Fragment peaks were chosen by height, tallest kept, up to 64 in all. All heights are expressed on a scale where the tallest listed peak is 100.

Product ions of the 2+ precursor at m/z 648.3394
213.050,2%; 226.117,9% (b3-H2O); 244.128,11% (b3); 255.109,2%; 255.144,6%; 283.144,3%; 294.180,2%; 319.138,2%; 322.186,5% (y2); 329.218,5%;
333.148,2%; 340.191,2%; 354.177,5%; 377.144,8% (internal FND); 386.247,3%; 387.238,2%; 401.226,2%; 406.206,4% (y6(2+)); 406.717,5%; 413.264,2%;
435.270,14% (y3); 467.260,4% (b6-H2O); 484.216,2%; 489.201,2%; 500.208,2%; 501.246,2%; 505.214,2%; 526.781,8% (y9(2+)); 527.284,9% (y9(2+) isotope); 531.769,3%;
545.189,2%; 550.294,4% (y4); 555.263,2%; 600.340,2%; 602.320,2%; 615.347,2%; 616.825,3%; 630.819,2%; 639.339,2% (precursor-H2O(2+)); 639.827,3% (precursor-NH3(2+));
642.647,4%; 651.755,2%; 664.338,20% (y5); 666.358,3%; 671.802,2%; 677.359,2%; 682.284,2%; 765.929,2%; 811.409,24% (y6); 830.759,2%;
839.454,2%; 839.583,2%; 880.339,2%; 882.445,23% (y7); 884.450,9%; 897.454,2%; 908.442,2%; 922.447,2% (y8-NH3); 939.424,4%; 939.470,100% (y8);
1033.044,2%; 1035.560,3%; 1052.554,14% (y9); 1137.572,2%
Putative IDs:
1. GSVIGAFNDLFR (99%)
Modified residues: none; Theoretical neutral mass: 1294.6670 Da; Matched intensity: 68%; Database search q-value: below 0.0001; Measured neutral mass: 1294.664 Da

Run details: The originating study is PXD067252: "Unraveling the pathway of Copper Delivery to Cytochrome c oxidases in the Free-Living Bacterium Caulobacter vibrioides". Taxon: Caulobacter vibrioides NA1000. Conditions of this sample: strain: NA1000; material: whole cells. Enzyme used for proteolysis: trypsin. These spectra were measured on timsTOF Pro.